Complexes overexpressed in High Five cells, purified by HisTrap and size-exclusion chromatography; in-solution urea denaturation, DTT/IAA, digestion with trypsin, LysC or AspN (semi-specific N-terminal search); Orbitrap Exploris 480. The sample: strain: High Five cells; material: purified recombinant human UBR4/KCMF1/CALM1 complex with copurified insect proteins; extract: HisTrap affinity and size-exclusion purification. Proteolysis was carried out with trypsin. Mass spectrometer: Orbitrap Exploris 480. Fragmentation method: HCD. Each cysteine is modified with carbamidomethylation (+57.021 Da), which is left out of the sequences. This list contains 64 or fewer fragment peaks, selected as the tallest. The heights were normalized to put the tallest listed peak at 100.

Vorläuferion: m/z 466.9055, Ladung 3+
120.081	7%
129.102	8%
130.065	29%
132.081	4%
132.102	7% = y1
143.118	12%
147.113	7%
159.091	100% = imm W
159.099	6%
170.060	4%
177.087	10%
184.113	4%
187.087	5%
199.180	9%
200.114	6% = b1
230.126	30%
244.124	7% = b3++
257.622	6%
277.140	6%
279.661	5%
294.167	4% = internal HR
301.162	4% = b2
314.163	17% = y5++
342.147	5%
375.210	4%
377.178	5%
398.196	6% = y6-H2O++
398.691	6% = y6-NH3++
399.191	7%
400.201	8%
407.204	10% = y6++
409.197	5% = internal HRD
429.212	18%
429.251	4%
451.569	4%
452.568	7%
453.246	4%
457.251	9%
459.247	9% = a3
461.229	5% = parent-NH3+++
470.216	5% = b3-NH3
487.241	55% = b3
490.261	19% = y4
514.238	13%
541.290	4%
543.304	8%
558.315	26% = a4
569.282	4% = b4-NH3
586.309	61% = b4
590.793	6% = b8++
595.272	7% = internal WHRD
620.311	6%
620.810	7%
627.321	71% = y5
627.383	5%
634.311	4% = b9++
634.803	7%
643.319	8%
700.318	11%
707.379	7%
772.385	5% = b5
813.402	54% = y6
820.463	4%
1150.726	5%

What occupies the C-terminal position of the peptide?
Leucine or isoleucine [L/I].

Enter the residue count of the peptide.
Its length is 10 residues.

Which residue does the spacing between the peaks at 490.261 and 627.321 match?
Gap: 137.060 | Match: histidine (H) | Residue mass: 137.059

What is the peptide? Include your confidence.
[Carbamyl]-RTWVWHRDSL (confidence 85%)

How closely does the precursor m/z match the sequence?
theoretical_mz=466.9057; error=-0.4 ppm.

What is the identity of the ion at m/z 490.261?
At m/z 490.261 the ion is y4, which denotes the last 4 residues (RDSL), charge 1+.